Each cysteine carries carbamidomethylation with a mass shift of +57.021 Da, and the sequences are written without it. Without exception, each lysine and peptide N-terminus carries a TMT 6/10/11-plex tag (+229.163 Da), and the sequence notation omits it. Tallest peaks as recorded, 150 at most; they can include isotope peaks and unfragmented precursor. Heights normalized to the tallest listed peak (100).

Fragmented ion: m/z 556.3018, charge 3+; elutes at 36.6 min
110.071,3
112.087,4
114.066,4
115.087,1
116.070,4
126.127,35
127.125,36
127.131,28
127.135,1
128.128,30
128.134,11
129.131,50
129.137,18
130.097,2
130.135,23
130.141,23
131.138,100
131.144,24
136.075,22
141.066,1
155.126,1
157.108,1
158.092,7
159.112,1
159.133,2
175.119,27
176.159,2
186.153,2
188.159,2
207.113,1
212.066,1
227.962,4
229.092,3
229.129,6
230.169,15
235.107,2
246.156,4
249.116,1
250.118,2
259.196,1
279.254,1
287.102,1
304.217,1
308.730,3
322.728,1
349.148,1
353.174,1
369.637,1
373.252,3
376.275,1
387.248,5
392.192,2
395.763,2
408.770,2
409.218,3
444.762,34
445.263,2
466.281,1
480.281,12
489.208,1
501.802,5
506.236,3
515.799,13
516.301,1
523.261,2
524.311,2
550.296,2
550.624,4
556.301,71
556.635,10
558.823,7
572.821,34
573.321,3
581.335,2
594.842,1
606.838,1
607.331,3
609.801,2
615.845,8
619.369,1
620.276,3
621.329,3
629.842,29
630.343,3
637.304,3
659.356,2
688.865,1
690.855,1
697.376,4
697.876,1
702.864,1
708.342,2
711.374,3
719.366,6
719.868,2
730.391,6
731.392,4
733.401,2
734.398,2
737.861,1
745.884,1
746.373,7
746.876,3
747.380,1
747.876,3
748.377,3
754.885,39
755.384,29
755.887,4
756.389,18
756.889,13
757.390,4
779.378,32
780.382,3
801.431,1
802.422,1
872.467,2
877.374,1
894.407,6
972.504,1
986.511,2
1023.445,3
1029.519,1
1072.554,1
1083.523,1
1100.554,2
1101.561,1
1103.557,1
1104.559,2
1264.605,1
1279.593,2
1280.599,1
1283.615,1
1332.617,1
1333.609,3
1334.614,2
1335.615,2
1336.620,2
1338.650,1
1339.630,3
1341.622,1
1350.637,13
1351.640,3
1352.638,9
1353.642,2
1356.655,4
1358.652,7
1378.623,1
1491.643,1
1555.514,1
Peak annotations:
175.119  y1 +R
246.156  y2 +A
409.218  y3 +Y
523.261  y4 +N
637.304  y5 +N
708.342  y6 +A
779.378  y7 +A
894.407  y8 +D
1023.445  y9 +E
690.855  y10++ +K
322.728  b2++ +GK
387.248  b3++ +E
444.762  b4++ +D
480.281  b5++ +A
515.799  b6++ +A
572.821  b7++ +N
629.842  b8++ +N
711.374  b9++ +Y
157.108  y1-H2O
158.092  y1-NH3
229.129  y2-NH3
392.192  y3-NH3
506.236  y4-NH3
620.276  y5-NH3
877.374  y8-NH3
621.329  b8-NH3++
702.864  b9-NH3++
259.196  a1
550.296  precursor-H2O+++
550.624  precursor-NH3+++
556.301  precursor+++
207.113  int YA-CO
229.092  int NN
235.107  int YA
349.148  int NYA
112.087  Imm-R-NH3
136.075  Imm-Y
230.169  intact tag
126.127  reporter ion
127.125  reporter ion
127.131  reporter ion
127.135  reporter ion
128.128  reporter ion
128.134  reporter ion
129.131  reporter ion
129.137  reporter ion
130.135  reporter ion
130.141  reporter ion
131.138  reporter ion
131.144  reporter ion
445.263  b4++ 13C
516.301  b6++ 13C
556.635  precursor+++ 13C
573.321  b7++ 13C
630.343  b8++ 13C
780.382  y7 13C
Ranked matches:
1. GKEDAANNYAR [very strong]
Elemental formula: C65[13C]8H117N19[15N]2O23 | Calculated monoisotopic mass: 1665.8840 Da | Mass error: -0.3 ppm | Bond coverage: 10 of 10 | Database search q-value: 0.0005 | Observed mass: 1665.884 Da

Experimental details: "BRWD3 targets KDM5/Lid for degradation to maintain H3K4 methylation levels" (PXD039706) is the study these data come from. The sample under study is from Drosophila melanogaster. The sample: material: embryos; time: 18-24 h after egg laying; extract: anti-HA immunoprecipitation; mixed conditions: BRWD3-HA IP and Oregon-R control IP, 3 replicates each. Digestion: trypsin. Note that the data were acquired on Orbitrap Fusion with HCD fragmentation.